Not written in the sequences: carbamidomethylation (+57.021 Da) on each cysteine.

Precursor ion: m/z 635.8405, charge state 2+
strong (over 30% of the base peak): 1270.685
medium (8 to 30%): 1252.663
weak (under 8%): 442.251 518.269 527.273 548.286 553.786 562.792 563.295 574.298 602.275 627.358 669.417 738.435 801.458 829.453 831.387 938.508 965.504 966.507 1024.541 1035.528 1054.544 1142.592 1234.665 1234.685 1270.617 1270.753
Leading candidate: GRILAGTCHSAK, probability 0.90
Mods: only the fixed ones
Elemental formula: C52H91N19O16S
Theoretical neutral mass: 1269.6612 Da
Intensity explained: 75%
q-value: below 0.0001
Observed mass: 1269.666 Da
Order not shown by the fragments: G1-L4, A5-T7
Peak annotations: 1270.685 is precursor; 527.273 is b10 2+; 966.507 is b9; 938.508 is a9; 1035.528 is b10-H2O; 563.295 is b11 2+ 13C; 562.792 is b11 2+; 553.786 is b11-H2O 2+; 518.269 is b10-H2O 2+; 831.387 is y8; 669.417 is b7; 602.275 is y5; 442.251 is y4

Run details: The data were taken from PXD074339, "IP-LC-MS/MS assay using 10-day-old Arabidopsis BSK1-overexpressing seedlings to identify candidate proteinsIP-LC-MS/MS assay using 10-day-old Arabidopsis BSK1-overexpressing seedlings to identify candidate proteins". Taxonomy: Arabidopsis thaliana. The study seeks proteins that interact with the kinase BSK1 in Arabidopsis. Recorded for this sample: material: seedlings; time: 10 days; extract: anti-GFP immunoprecipitation. The protease here was trypsin. Data were collected with CID fragmentation on timsTOF Pro.